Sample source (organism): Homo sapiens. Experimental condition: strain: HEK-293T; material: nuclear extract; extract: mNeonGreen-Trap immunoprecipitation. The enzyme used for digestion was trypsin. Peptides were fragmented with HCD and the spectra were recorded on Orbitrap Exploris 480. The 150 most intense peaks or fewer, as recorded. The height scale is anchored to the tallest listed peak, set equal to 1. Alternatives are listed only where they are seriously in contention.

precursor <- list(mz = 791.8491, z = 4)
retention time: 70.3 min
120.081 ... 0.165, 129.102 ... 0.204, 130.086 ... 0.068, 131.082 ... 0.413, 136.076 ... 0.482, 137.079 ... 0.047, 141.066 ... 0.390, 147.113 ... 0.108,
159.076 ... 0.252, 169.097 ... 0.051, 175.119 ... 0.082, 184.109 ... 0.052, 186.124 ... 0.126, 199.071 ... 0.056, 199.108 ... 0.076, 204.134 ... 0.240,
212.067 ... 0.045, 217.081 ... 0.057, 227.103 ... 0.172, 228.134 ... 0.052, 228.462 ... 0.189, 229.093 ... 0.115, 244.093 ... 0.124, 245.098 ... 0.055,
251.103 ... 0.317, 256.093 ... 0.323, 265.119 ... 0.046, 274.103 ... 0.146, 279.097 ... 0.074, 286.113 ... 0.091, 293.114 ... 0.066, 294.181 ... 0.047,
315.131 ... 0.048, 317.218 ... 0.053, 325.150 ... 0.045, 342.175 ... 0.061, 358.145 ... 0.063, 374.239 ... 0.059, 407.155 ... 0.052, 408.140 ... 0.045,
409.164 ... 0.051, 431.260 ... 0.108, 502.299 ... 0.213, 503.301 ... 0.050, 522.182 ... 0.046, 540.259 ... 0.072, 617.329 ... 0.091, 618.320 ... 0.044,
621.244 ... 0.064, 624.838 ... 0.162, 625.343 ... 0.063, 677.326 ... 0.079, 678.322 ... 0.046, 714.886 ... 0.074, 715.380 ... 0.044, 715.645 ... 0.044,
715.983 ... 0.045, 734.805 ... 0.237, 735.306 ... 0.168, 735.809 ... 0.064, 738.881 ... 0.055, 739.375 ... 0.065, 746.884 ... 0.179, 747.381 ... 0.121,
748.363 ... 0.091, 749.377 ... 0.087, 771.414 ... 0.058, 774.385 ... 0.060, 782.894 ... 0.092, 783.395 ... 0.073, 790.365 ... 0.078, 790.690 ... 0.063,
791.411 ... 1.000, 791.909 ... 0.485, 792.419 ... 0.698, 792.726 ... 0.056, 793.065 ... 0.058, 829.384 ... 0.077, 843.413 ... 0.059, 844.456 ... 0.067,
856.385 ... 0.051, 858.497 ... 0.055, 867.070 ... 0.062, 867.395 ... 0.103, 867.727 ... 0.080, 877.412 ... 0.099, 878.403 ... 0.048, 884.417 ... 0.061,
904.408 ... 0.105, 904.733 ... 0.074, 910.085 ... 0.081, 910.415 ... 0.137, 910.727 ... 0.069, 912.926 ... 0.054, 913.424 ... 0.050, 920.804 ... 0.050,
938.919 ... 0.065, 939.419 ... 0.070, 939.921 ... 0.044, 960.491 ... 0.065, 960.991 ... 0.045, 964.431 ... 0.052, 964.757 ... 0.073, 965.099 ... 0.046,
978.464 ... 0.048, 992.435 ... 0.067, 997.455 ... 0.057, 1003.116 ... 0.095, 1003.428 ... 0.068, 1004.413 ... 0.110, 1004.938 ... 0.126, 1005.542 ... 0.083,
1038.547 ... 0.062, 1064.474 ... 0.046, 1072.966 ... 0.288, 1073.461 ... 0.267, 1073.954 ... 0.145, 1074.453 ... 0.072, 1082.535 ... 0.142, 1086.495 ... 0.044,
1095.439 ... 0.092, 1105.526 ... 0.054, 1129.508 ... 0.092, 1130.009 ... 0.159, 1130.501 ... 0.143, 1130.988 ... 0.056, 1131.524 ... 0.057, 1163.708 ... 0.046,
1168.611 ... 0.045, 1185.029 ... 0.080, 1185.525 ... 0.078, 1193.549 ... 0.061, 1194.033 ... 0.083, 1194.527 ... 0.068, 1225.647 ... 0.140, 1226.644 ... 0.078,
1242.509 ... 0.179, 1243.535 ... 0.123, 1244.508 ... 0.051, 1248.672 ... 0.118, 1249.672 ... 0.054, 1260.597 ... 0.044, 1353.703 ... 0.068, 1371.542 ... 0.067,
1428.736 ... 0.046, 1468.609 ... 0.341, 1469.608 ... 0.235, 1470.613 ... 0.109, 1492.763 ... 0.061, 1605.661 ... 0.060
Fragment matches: y1 +K at 147.113 | y2 +G at 204.134 | y3 +L at 317.218 | y4 +G at 374.239 | y5 +G at 431.260 | y6 +A at 502.299 | y7 +D at 617.329 | y8 +M at 748.363 | y9 +E at 877.412 | y10 +D at 992.435 | y11 +C at 1095.439 | y12 +F at 1242.509 | y13 +E at 1371.542 | y14 +P at 1468.609 | y14(2+) at 734.805 | y15 +H at 1605.661 | y18(2+) +GTI at 938.919 | y20(2+) +HM at 1072.966 | y20(3+) at 715.645 | y21(2+) +I at 1129.508 | y22(2+) +Q at 1193.549 | y24(3+) +NV at 867.070 | y25(3+) +E at 910.085 | y26(3+) +Y at 964.431 | b2 +GT at 159.076 | b3 +D at 274.103 | y1-H2O at 129.102 | y1-NH3 at 130.086 | y2-H2O at 186.124 | y22-NH3(2+) at 1185.029 | b2-H2O at 141.066 | b3-H2O at 256.093 | b9-NH3 at 1003.428 | a2 at 131.082 | internal-TD-H2O at 199.071 | internal-PE-CO at 199.108 | internal-TD at 217.081 | internal-PE at 227.103 | internal-VQ at 228.134 | internal-EN at 244.093 | internal-DY-CO at 251.103 | internal-YE-CO at 265.119 | internal-DY at 279.097 | internal-YE at 293.114 | internal-NVQ at 342.175 | internal-YEN at 407.155 | internal-DYE at 408.140 | internal-DYEN at 522.182 | immonium F at 120.081 | immonium Y at 136.076 | immonium Y 13C at 137.079 | y6 13C at 503.301 | y20(3+) 13C at 715.983 | y14(2+) 13C at 735.306 | y14(2+) 13C2 at 735.809 | y25(3+) 13C at 910.415 | y18(2+) 13C at 939.419 | y18(2+) 13C2 at 939.921 | y20(2+) 13C at 1073.461 | y20(2+) 13C2 at 1073.954 | y20(2+) 13C3 at 1074.453 | y21(2+) 13C at 1130.009 | y21(2+) 13C2 at 1130.501 | y22-NH3(2+) 13C at 1185.525 | y14 13C at 1469.608 | y14 13C2 at 1470.613
Peptide call: GTDYENVQIHMGTIHPEFCDEMDAGGLGK, 0.99
Elemental formula: C134H202N36O47S3
Matched intensity: 52%
Protein match: Chromosome alignment-maintaining phosphoprotein 1 (CHAMP1, Q96JM3)
Residues: 23-51
Taxon: Homo sapiens
Precursor neutral mass: 3163.367 Da
Stretches of unproven order: G1-T2, N6-V7, H10-M11, G12-I14